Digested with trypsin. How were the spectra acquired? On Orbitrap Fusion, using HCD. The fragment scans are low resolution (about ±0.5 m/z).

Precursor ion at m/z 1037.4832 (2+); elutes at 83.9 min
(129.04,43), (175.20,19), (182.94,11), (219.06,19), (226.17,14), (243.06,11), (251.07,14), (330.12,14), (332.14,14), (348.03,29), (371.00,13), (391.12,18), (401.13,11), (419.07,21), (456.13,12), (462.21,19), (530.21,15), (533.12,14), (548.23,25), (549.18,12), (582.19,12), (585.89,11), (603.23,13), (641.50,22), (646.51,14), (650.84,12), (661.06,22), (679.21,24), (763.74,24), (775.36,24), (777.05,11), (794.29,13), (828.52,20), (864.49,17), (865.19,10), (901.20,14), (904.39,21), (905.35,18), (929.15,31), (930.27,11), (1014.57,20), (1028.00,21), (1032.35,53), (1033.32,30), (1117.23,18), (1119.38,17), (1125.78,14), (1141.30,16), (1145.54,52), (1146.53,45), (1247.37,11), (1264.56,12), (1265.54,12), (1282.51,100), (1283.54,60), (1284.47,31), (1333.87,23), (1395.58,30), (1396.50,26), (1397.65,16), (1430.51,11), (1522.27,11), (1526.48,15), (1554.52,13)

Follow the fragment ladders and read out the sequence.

Precursor record: m/z 1037.4832 | charge 2+ | neutral mass 2072.952 Da.

y ladder as read from the C-terminus, with water plus a proton (19.018) as the base:
y1 175.20: +156.18 = R
y3 391.12: +215.92 = a mass that would fit C + L/I, or D + T, or E + S
y4 462.21: +71.09 = A
y5 533.12: +70.91 = A
y7 775.36: +242.24 = a mass that would fit E + L/I, or K/Q + N
y8 904.39: +129.03 = E
y9 1032.35: +127.96 = K/Q
y10 1145.54: +113.19 = L/I
y11 1282.51: +136.97 = H
y12 1395.58: +113.07 = L/I
Going from the last y ion to the whole peptide (MH+): 678.38 = residues left unassigned

We read the b series from the N-terminus, starting from a proton (1.007):
b2 219.06: +218.05 = a mass that would fit A + F, or A + M(+15.99), or C + D, or M + S
b3 348.03: +128.97 = E
b4 419.07: +71.04 = A
b5 548.23: +129.16 = E
b6 679.21: +130.98 = M
b8 929.15: +249.94 = a mass that would fit C + F, or C + M(+15.99), or H + L/I, or S + Y

That gives [gap 218.05]EAEMLHL(K/Q)E[gap 242.24]AA[gap 215.92]R; these steps do not settle the rest. I and L are not distinguished.

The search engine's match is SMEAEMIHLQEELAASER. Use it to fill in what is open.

218.05 = SM (calculated 218.073)
242.24 = EL (calculated 242.127)
215.92 = SE (calculated 216.075)
The whole peptide comes to 2072.951 Da, against 2072.952 measured.

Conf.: almost certain, 99%
Fragment ions:
m/z 1282.51: y11+
m/z 1283.54: y11+ isotope
m/z 1032.35: y9+
m/z 1145.54: y10+
m/z 1146.53: y10+ isotope
m/z 929.15: b8+
m/z 1033.32: y9+ isotope
m/z 1395.58: y12+
m/z 348.03: b3+
m/z 1396.50: y12+ isotope
m/z 548.23: b5+
m/z 679.21: b6+
m/z 775.36: y7+
m/z 763.74: y13++
m/z 419.07: b4+
m/z 904.39: y8+
m/z 828.52: y14++
m/z 219.06: b2+
m/z 175.20: y1+
m/z 462.21: y4+
m/z 391.12: y3+
m/z 530.21: b5-H2O+
m/z 533.12: y5+
m/z 330.12: b3-H2O+
m/z 549.18: b5+ isotope
m/z 1264.56: y11-H2O+
m/z 585.89: b10++
m/z 930.27: b8+ isotope
m/z 401.13: b4-H2O+